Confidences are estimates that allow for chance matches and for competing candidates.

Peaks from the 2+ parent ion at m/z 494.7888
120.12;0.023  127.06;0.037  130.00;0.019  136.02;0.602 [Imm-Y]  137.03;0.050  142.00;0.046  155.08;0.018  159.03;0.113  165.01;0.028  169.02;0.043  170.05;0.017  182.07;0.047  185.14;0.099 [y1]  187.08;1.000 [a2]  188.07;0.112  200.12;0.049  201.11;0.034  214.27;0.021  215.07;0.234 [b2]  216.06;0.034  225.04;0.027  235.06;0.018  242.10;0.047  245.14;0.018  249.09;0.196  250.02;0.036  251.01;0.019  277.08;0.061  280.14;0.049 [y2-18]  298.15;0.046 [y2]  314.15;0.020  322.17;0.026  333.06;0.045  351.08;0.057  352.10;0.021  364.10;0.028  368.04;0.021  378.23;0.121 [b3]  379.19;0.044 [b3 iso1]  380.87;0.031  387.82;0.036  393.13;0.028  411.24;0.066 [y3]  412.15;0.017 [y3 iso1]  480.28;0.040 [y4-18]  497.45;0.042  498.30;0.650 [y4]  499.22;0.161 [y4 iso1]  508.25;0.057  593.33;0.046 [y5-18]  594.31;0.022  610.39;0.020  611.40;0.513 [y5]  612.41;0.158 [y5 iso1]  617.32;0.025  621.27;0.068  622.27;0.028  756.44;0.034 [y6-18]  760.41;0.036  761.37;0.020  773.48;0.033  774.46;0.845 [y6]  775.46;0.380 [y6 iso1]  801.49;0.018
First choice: DVYLSLLR[Label:13C(6)15N(4)]
Confidence: confident
Modified residues: a heavy SILAC label on R8; Intensity explained: 74%; Cleavages seen: 6 of 7; Taxon: Saccharomyces cerevisiae; Stretches of unproven order: D1-V2

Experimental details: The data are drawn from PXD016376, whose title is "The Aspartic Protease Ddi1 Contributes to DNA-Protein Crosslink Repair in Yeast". The sample was taken from Saccharomyces cerevisiae. The study asks whether the conserved aspartic protease Ddi1 helps repair DNA-protein crosslinks in budding yeast. Chromatin from yeast lacking WSS1 and DDI1, complemented with either wild-type DDI1 or the protease-dead ddi1-D220A and treated with hydroxyurea, was compared by SILAC proteomics. Conditions of this sample: material: chromatin fraction. The protease here was trypsin. The instrument in this experiment was Orbitrap Fusion; ions were fragmented by HCD. Fragment m/z values are accurate only to about 0.5.